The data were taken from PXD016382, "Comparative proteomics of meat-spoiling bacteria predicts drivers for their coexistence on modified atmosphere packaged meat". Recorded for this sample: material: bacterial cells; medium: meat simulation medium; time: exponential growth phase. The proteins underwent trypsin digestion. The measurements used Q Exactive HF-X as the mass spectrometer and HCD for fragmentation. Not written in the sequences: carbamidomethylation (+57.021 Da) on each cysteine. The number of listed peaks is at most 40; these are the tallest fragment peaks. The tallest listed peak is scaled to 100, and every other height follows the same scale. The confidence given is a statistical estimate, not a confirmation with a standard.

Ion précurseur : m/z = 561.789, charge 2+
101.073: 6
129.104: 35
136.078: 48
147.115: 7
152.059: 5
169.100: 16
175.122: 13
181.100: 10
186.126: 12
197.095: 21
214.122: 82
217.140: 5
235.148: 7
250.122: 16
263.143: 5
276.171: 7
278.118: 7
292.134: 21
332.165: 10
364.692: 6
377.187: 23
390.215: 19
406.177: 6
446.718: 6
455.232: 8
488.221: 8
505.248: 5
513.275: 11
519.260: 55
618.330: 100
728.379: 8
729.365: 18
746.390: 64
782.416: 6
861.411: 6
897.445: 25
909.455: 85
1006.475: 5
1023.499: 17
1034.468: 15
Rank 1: VNYQVENTR
How sure: firm
Elemental formula: C47H75N15O17; Share of listed intensity explained: 80%; Bonds covered: 8 of 8; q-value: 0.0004
Fragment annotation:
101.073	imm Q
136.078	imm Y
175.122	y1
186.126	a2
197.095	b2-NH3
214.122	b2
250.122	int. NY-CO
276.171	y2
278.118	int. NY
292.134	int. YQ
364.692	y6-H2O(2+)
377.187	b3
390.215	y3
406.177	int. NYQ
446.718	y7-NH3(2+)
455.232	y7(2+)
488.221	b4-NH3
505.248	b4
519.260	y4
618.330	y5
728.379	y6-H2O
729.365	y6-NH3
746.390	y6
909.455	y7
1006.475	y8-NH3
1023.499	y8